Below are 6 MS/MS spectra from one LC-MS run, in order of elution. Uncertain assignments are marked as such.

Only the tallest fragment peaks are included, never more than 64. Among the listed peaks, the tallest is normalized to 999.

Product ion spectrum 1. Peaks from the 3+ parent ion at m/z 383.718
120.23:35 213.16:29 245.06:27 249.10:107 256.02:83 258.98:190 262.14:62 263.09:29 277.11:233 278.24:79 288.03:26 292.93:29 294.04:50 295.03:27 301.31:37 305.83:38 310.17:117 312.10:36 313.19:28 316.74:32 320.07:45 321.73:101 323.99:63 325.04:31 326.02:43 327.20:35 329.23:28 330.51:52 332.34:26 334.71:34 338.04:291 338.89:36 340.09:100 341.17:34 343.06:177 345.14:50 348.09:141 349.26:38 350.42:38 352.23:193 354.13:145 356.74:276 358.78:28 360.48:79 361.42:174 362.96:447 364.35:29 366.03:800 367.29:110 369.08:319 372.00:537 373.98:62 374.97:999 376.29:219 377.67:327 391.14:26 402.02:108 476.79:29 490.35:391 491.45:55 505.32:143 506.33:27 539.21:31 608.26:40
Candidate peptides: not identified

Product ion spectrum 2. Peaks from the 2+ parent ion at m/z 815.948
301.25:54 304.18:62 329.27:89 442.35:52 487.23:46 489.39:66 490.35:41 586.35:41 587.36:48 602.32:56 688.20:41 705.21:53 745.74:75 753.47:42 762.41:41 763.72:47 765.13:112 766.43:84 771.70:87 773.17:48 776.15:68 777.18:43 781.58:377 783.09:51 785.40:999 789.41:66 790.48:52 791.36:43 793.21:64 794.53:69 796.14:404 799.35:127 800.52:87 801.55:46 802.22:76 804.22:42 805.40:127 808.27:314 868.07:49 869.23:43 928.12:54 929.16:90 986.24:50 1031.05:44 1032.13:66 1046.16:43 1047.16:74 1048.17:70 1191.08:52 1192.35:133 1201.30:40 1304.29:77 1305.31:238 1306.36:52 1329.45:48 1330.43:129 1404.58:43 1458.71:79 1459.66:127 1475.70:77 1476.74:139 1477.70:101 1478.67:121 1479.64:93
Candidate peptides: no reliable match

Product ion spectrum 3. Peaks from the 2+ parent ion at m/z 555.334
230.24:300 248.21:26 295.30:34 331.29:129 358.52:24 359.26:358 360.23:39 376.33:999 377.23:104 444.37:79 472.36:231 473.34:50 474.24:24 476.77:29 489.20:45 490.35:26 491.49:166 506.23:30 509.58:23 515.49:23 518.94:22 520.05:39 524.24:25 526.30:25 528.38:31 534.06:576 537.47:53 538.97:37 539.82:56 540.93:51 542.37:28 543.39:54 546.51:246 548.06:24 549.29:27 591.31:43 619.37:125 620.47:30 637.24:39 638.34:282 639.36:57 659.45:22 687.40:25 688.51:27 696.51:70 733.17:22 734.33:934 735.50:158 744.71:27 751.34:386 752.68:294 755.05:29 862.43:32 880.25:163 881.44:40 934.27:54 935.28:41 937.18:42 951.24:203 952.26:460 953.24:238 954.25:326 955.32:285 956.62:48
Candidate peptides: no peptide assigned

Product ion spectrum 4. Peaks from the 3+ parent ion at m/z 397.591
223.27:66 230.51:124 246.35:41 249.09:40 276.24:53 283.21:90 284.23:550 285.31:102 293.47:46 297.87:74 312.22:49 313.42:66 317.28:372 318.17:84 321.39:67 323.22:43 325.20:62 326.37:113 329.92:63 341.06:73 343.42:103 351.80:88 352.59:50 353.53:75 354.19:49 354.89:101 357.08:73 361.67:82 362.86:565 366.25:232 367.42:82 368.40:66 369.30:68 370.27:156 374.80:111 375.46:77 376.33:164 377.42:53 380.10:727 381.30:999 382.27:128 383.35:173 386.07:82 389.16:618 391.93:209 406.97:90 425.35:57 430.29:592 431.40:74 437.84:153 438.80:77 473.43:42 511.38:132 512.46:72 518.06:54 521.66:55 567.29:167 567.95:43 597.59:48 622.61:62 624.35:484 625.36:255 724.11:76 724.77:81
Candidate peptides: {"(+229.16)-LPALHIAAR": "90%"}
Molecular formula: C52[13C]4H96N15[15N]O12; Intensity explained: 43%
Peaks accounted for:
m/z 381.30: b5^2
m/z 430.29: y4
m/z 284.23: y5^2
m/z 624.35: b4
m/z 317.28: y3
m/z 625.36: b4+i
m/z 391.93: parent-H2O^3
m/z 567.29: y5
m/z 376.33: y7^2
m/z 437.84: b6^2
m/z 511.38: b3
m/z 343.42: b1
m/z 431.40: y4+i
m/z 473.43: b7^2

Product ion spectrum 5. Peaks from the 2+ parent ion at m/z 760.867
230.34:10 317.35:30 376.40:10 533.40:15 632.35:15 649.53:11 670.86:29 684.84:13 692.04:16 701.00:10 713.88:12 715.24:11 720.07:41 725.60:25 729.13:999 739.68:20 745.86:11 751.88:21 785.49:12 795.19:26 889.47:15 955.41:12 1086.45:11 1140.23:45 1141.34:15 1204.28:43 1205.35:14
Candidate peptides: {"(+229.16)-SPFAYC(+57.02)MM(+15.99)IR": "80%", "(+229.16)-SPFAYC(+57.02)M(+15.99)MIR": "10%"}
Taxon: Homo sapiens
Peaks accounted for (first sequence):
m/z 1204.28: y9
m/z 317.35: b1
m/z 795.19: b5
m/z 751.88: parent-H2O^2
m/z 1205.35: y9+i
m/z 955.41: b6
m/z 1086.45: b7

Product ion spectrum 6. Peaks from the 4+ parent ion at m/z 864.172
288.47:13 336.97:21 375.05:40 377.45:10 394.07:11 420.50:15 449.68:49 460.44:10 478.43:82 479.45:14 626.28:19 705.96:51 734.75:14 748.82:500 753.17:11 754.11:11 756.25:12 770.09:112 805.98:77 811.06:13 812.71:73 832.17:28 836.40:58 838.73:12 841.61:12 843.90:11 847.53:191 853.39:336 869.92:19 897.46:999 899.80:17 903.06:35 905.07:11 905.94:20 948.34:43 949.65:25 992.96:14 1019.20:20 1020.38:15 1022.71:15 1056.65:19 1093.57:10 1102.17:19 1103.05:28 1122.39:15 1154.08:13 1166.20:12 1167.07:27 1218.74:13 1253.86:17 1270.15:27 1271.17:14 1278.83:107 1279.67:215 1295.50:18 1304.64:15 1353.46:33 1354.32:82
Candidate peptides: {"(+229.16)-FTPPPQPQQC(+57.02)M(+15.99)EFDK(+229.16)EATVPC(+57.02)SATGR": "90%"}
Molecular formula: C143[13C]8H235N37[15N]2O47S3; Intensity explained: 65%; Taxon: Homo sapiens
Peaks accounted for:
m/z 897.46: b6
m/z 748.82: y7
m/z 853.39: y20^3
m/z 847.53: y8
m/z 1278.83: y20^2
m/z 478.43: b2
m/z 705.96: b10^2
m/z 948.34: y9
m/z 375.05: y7^2
m/z 1270.15: y20-H2O^2
m/z 336.97: b4^2
m/z 479.45: b2+i

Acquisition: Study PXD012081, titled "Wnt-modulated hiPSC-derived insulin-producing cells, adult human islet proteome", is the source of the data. Sample species: Homo sapiens. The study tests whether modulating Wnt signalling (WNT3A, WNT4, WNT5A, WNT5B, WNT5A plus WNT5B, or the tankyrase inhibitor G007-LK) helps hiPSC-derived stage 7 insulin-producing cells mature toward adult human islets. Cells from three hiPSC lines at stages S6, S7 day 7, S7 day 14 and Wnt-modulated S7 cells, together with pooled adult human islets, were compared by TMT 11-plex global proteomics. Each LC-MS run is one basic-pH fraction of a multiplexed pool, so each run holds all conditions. The peptides result from digestion with trypsin. Instrument used: Orbitrap Fusion. Fragmentation used: CID. Low-resolution MS/MS; allow 0.5 m/z on fragment masses.